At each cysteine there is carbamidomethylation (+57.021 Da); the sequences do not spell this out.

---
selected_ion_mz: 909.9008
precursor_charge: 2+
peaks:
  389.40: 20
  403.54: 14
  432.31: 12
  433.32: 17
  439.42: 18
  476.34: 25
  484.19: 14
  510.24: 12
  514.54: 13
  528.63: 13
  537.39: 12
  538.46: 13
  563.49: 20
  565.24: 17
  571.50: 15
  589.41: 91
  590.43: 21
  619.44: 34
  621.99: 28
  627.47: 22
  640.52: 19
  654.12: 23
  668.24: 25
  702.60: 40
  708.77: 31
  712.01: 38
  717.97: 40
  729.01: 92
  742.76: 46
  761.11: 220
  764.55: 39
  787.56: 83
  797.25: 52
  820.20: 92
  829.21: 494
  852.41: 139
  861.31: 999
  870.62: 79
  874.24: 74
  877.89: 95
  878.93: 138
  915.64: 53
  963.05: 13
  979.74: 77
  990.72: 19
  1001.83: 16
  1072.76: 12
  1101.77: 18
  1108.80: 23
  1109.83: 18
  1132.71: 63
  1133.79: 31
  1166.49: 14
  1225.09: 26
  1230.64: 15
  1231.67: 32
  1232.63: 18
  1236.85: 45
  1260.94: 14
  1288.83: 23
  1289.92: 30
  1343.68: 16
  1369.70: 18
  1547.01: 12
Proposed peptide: AESQS(ph)QEKM(ox)DISTLR - 0.55; alternatively AES(ph)QSQEKM(ox)DISTLR - 0.40
From protein: SH3 and PX domain-containing protein 2A (SH3PXD2A, Q5TCZ1)
Protein positions: 765-779
Marked peaks for the leading candidate: 389.40 (y3), 476.34 (y4), 589.41 (y5), 590.43 (y5 iso1), 702.60 (y11++), 761.11 (y13-H3PO4++), 861.31 (precursor-H3PO4++), 870.62 (b8-H3PO4), 979.74 (y8), 1108.80 (y9), 1109.83 (y9 iso1), 1132.71 (b10-H3PO4), 1133.79 (b10-H3PO4 iso1), 1236.85 (y10), 1547.01 (b14-H3PO4)

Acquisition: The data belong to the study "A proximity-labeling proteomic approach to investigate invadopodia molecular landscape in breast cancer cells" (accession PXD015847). The sample material stems from Homo sapiens. The peptides result from digestion with trypsin. The mass spectrometer was LTQ Orbitrap Velos. Fragment tolerance: 0.5 m/z.